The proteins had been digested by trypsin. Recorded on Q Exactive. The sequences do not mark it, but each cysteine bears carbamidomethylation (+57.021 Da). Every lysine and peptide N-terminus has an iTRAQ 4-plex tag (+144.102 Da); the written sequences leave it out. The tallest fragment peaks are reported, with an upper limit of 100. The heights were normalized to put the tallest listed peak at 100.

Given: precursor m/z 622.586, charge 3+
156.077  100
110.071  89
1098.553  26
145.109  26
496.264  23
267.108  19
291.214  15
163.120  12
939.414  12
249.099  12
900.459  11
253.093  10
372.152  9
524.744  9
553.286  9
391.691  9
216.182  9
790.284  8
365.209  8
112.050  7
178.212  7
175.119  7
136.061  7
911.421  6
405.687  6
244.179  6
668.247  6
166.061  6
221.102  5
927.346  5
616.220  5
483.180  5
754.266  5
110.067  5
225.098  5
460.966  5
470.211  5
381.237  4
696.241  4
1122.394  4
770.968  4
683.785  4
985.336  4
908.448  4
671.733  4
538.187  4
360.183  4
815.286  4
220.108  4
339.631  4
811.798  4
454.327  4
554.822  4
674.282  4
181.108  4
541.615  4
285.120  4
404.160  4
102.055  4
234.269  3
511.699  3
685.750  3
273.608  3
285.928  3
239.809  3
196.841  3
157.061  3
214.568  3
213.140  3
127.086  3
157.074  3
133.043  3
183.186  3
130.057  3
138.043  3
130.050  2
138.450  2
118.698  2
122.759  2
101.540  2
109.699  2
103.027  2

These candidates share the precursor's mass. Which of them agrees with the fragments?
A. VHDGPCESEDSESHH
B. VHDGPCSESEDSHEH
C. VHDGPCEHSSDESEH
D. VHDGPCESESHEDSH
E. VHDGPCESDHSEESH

Answer: C
b and y ions that find a matching peak: 11 for A, 9 for B, 15 for C, 11 for D and 12 for E.

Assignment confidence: 99%
Explained peaks:
y1 +H: 156.077
y2 +E: 285.120
y3 +S: 372.152
y5 +DE: 616.220
y7 +SS: 790.284
y8 +H: 927.346
y12²⁺: 685.750
y14²⁺ +HD: 811.798
b1 +V: 244.179
b2 +H: 381.237
b3 +D: 496.264
b4 +G: 553.286
b6²⁺ +PC: 405.687
b7 +E: 939.414
b7²⁺: 470.211
y2-H2O: 267.108
y4-H2O: 483.180
b11-H2O²⁺: 674.282
a1: 216.182
a7: 911.421
HS internal: 225.098
HD internal: 253.093
Imm-E: 102.055
Imm-H: 110.071
Imm-C(cam): 133.043
intact tag: 145.109